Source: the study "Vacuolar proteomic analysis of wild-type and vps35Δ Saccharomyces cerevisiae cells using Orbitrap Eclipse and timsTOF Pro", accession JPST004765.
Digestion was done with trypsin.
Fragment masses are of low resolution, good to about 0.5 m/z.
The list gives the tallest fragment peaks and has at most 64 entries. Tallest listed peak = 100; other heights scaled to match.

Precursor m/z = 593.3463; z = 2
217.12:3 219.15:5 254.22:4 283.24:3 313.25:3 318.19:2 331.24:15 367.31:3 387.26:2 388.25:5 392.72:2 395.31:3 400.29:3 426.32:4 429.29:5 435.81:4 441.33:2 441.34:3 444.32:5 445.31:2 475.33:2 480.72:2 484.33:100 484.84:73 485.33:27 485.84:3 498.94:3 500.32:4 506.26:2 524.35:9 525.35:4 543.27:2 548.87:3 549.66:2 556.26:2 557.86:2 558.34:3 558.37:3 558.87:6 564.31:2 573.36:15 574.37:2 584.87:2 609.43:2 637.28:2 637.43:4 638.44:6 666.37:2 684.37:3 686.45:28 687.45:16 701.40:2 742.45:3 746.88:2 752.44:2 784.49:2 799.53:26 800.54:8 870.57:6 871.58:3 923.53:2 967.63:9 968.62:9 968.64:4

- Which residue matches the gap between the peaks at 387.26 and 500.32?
  Delta = 113.06; match: leucine or isoleucine (L/I) (residue mass 113.08).

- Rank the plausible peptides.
  AFPAILEIPSK
Reliability: 99%

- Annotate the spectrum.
  m/z 217.12: y2-NH3
m/z 219.15: b2
m/z 313.25: y3-H2O
m/z 331.24: y3
m/z 387.26: b4
m/z 400.29: y7^2
m/z 426.32: y4-H2O
m/z 435.81: y8^2
m/z 444.32: y4
m/z 484.33: y9^2
m/z 500.32: b5
m/z 573.36: y5
m/z 574.37: y5 M+1
m/z 686.45: y6
m/z 687.45: y6 M+1
m/z 742.45: b7
m/z 799.53: y7
m/z 800.54: y7 M+1
m/z 870.57: y8
m/z 871.58: y8 M+1
m/z 967.63: y9

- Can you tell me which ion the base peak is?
  Assignment for m/z 484.33: y9^2, i.e. the last 9 residues (PAILEIPSK), charge 2+.